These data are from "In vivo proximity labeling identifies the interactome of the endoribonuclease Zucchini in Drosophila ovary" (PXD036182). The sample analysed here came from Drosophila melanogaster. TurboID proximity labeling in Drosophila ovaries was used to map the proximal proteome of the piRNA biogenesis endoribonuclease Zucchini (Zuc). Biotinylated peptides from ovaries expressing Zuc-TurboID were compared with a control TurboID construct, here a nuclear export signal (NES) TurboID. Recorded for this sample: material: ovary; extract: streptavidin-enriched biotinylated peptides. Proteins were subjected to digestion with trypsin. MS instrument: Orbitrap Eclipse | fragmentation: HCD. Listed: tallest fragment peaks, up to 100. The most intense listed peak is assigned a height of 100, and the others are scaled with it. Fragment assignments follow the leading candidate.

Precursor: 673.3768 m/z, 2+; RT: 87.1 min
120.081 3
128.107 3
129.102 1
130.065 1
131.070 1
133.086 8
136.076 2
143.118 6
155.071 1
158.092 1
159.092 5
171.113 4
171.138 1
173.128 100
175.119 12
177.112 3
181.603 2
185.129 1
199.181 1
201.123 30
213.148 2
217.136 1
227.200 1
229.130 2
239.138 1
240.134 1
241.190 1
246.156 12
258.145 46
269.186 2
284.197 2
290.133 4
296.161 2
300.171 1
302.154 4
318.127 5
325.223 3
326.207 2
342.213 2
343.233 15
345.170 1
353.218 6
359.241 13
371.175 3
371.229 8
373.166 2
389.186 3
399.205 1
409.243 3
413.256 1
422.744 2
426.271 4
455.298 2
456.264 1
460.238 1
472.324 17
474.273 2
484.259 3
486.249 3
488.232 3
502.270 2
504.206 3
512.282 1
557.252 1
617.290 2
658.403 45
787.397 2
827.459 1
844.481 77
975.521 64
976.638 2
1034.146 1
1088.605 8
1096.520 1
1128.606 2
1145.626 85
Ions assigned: {"175.119": "y1 +R", "246.156": "y2 +A", "359.241": "y3 +L", "472.324": "y4 +L", "658.403": "y5 +W", "844.481": "y6 +W", "422.744": "y6²⁺", "975.521": "y7 +M", "1088.605": "y8 +L", "1145.626": "y9 +G", "201.123": "b2 +SI", "258.145": "b3 +G", "371.229": "b4 +L", "502.270": "b5 +M", "158.092": "y1-NH3", "229.130": "y2-NH3", "342.213": "y3-NH3", "455.298": "y4-NH3", "827.459": "y6-NH3", "1128.606": "y9-NH3", "240.134": "b3-H2O", "353.218": "b4-H2O", "484.259": "b5-H2O", "173.128": "a2", "343.233": "a4", "474.273": "a5", "143.118": "internal IG-CO", "171.113": "internal IG", "185.129": "internal LA", "284.197": "internal IGL", "290.133": "internal MW-CO", "300.171": "internal WL", "302.154": "internal GLM", "318.127": "internal MW", "345.170": "internal WW-CO", "373.166": "internal WW", "413.256": "internal WLL", "486.249": "internal WWL", "488.232": "internal GLMW", "504.206": "internal MWW", "617.290": "internal LMWW", "159.092": "immonium W"}
First choice: SIGLMWWLLAR (0.99)
Modified residues: none
Calculated mass: 1344.7376 Da
Mass error: +1.0 ppm
Bond coverage: 9 of 10
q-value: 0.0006
Measured neutral mass: 1344.739 Da
Cleavage: one end was not made by the enzyme
Residues the ladder does not order: S1-I2